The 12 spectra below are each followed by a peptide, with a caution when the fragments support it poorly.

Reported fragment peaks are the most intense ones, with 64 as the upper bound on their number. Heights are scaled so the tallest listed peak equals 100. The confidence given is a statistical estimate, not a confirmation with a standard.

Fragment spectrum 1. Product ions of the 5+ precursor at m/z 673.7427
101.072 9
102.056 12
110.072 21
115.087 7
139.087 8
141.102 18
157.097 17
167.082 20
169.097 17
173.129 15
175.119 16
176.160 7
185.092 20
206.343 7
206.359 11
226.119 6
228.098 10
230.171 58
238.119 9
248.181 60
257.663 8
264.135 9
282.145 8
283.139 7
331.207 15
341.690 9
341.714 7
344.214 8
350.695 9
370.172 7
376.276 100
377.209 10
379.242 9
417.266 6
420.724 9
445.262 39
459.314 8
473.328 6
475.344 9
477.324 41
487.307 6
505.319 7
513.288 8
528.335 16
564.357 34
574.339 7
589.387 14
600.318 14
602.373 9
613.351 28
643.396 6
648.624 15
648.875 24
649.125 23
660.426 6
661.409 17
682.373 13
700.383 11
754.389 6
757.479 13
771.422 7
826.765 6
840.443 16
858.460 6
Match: no peptide assigned
Neutral mass: 3363.677 Da

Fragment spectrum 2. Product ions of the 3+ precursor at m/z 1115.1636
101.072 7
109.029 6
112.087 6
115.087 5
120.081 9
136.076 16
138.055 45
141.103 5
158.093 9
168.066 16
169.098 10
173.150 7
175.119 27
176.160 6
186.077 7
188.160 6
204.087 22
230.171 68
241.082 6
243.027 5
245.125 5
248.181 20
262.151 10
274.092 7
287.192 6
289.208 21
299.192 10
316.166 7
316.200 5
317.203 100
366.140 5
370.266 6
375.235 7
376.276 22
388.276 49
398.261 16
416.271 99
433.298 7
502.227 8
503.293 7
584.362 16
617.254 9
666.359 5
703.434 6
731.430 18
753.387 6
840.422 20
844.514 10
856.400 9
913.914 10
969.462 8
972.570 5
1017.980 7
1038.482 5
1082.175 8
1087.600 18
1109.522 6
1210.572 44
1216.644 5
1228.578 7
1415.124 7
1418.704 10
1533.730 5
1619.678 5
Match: not identified
Neutral mass: 3342.469 Da

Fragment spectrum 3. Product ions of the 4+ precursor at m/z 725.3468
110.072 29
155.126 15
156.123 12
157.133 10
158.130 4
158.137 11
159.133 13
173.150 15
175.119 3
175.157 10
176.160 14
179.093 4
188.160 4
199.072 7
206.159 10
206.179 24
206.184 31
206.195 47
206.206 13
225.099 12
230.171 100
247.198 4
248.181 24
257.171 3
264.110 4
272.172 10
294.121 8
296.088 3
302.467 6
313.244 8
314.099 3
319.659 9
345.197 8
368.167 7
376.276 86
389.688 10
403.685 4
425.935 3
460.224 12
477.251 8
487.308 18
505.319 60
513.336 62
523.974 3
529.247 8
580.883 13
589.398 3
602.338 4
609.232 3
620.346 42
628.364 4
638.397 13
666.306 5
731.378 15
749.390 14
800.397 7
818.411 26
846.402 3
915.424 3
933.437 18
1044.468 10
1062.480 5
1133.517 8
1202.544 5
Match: not identified
Neutral mass: 2897.358 Da

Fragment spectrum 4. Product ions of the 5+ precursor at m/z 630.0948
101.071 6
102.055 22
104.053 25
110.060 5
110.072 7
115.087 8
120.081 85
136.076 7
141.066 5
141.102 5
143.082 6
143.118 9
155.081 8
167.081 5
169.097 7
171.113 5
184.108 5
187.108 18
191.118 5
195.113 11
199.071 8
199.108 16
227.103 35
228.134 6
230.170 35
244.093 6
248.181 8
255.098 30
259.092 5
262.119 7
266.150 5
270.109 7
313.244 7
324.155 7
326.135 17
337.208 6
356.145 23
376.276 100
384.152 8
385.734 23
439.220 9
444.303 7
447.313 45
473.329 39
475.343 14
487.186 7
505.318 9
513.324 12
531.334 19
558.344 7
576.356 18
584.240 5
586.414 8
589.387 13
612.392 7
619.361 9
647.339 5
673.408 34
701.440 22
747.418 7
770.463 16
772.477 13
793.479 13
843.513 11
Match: not identified
Neutral mass: 3145.438 Da

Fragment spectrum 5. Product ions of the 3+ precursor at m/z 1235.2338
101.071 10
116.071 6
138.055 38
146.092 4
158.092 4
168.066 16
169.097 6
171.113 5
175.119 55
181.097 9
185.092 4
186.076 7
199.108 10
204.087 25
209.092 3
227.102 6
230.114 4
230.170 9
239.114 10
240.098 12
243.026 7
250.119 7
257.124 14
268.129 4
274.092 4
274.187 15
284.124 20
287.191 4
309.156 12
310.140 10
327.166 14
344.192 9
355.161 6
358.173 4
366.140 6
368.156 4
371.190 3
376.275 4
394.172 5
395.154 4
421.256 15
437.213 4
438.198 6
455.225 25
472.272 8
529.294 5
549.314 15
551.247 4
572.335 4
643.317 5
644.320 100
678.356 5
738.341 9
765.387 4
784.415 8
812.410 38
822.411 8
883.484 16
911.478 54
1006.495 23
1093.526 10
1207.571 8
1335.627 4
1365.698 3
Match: unknown
Neutral mass: 3702.680 Da

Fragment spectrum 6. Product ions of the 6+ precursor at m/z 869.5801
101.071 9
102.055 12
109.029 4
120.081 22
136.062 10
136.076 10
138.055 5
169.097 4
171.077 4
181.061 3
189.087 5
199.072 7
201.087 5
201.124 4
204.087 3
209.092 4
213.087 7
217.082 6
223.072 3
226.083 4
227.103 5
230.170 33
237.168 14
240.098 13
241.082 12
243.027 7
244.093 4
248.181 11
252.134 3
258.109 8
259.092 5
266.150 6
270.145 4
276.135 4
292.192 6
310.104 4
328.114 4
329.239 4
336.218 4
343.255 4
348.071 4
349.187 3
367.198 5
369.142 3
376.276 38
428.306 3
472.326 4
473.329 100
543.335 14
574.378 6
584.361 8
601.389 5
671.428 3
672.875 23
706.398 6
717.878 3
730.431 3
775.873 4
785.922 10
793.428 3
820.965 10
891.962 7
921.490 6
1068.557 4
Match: unassigned
Neutral mass: 5211.437 Da

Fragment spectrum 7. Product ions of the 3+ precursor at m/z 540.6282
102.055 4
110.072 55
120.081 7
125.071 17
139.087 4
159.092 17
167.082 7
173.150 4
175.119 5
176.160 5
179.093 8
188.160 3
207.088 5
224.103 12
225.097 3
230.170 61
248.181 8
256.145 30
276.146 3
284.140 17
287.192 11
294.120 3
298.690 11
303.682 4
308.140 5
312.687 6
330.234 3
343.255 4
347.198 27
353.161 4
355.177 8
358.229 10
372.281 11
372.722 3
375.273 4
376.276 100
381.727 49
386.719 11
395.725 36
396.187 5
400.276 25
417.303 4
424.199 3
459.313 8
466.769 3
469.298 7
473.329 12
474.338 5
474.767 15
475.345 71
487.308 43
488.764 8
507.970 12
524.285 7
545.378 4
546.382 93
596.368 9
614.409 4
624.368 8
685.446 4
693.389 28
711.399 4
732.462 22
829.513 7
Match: [TMT6plex]-GLSHS[Phospho]PWAVK[TMT6plex]
Confidence: 99%
Theoretical neutral mass: 1618.8638 Da; Explained intensity: 75%; Neutral mass: 1618.863 Da; Order not shown by the fragments: none
Peak labels:
| m/z | ion |
|---|---|
| 110.072 | Imm-H |
| 159.092 | Imm-W |
| 207.088 | internal SH-H2O |
| 225.097 | internal SH |
| 230.170 | tag ion |
| 256.145 | internal PW-CO |
| 284.140 | internal PW |
| 287.192 | b(1) |
| 303.682 | b(4)-H2O++ |
| 312.687 | b(4)++ |
| 347.198 | b(5)-H3PO4++ |
| 355.177 | internal PWA |
| 372.281 | a(2) |
| 376.276 | y(1) |
| 395.725 | b(6)-H3PO4++ |
| 396.187 | b(5)++ |
| 400.276 | b(2) |
| 459.313 | a(3) |
| 469.298 | b(3)-H2O |
| 475.345 | y(2) |
| 487.308 | b(3) |
| 488.764 | b(7)-H3PO4++ |
| 507.970 | precursor-H3PO4+++ |
| 524.285 | b(8)-H3PO4++ |
| 546.382 | y(3) |
| 596.368 | a(4) |
| 624.368 | b(4) |
| 693.389 | b(5)-H3PO4 |
| 732.462 | y(4) |
| 829.513 | y(5) |

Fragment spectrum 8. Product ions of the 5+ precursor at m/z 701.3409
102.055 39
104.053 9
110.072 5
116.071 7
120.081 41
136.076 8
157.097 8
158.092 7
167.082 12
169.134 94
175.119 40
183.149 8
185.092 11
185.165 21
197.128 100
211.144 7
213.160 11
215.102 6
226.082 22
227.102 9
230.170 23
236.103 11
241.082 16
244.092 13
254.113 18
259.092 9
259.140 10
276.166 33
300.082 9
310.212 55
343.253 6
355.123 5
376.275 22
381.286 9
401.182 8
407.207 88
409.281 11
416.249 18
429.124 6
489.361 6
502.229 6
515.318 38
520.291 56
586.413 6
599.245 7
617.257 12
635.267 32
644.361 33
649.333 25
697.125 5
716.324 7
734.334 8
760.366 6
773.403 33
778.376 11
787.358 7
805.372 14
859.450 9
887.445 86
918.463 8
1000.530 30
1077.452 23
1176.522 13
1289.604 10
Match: none found
Neutral mass: 3501.668 Da

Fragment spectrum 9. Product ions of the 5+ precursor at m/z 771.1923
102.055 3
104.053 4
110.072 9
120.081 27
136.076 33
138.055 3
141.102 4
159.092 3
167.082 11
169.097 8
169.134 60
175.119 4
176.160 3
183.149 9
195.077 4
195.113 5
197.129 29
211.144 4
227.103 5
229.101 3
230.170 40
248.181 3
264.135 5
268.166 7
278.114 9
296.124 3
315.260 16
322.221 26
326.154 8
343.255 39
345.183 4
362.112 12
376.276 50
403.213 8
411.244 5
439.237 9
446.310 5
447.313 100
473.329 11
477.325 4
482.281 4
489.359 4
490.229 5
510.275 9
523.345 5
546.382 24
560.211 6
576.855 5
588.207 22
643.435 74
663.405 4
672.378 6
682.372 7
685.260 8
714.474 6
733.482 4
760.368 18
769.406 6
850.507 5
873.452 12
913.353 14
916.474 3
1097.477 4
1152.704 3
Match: unassigned
Neutral mass: 3850.925 Da

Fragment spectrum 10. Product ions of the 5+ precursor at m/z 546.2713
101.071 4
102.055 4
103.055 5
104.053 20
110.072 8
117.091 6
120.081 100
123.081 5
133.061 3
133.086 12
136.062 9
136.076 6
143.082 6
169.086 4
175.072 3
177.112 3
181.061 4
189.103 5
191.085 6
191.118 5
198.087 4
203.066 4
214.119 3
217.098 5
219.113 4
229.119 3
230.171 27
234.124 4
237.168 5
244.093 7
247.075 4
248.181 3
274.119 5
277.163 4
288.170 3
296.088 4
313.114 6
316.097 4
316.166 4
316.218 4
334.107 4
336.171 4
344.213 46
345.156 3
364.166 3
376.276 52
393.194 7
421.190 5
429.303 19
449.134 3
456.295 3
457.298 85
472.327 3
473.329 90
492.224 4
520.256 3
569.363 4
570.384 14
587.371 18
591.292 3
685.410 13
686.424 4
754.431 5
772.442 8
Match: no confident match
Neutral mass: 2726.320 Da

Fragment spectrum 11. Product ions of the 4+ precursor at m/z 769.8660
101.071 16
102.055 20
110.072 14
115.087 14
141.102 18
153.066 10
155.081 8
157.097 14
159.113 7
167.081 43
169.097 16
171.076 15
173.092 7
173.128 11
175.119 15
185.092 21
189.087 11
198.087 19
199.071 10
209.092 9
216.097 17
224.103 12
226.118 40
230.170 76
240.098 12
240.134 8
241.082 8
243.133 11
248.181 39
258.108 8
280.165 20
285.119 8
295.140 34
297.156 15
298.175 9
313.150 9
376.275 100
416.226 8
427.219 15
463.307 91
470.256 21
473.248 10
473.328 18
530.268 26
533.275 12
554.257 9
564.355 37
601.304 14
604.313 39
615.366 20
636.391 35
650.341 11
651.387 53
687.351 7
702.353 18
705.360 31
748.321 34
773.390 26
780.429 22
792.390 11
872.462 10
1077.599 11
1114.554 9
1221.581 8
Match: unidentified
Neutral mass: 3075.435 Da

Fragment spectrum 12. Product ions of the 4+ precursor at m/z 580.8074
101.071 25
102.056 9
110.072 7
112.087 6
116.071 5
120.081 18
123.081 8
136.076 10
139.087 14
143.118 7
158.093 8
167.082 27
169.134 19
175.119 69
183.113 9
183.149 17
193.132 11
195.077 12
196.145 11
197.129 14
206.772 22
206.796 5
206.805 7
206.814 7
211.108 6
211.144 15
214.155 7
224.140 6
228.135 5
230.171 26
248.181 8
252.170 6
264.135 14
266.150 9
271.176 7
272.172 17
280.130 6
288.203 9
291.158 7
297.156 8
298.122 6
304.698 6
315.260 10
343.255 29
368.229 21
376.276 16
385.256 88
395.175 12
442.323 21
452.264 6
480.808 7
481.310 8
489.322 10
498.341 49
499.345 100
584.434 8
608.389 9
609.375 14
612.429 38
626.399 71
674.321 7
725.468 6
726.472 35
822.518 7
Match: [TMT6plex]-LVGLNLS[Phospho]PPMS[Phospho]PVQLPLR
Confidence: 99%
Theoretical neutral mass: 2319.2030 Da; Explained intensity: 68%; Neutral mass: 2319.200 Da; Order not shown by the fragments: L6-S11
Peak labels:
| m/z | ion |
|---|---|
| 101.071 | Imm-Q |
| 112.087 | Imm-R-NH3 |
| 158.093 | y(1)-NH3 |
| 169.134 | internal PV-CO |
| 175.119 | y(1) |
| 183.149 | internal LP-CO |
| 193.132 | y(3)++ |
| 197.129 | internal PV |
| 211.144 | internal LP |
| 228.135 | internal LN |
| 230.171 | tag ion |
| 271.176 | y(2)-NH3 |
| 288.203 | y(2) |
| 315.260 | a(1) |
| 343.255 | b(1) |
| 368.229 | y(3)-NH3 |
| 385.256 | y(3) |
| 442.323 | b(2) |
| 481.310 | y(4)-NH3 |
| 498.341 | y(4) |
| 499.345 | b(3) |
| 584.434 | a(4) |
| 609.375 | y(5)-NH3 |
| 612.429 | b(4) |
| 626.399 | y(5) |
| 725.468 | y(6) |
| 726.472 | b(5) |
| 822.518 | y(7) |

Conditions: The sample originates from Homo sapiens. The mass spectrometer was Q Exactive.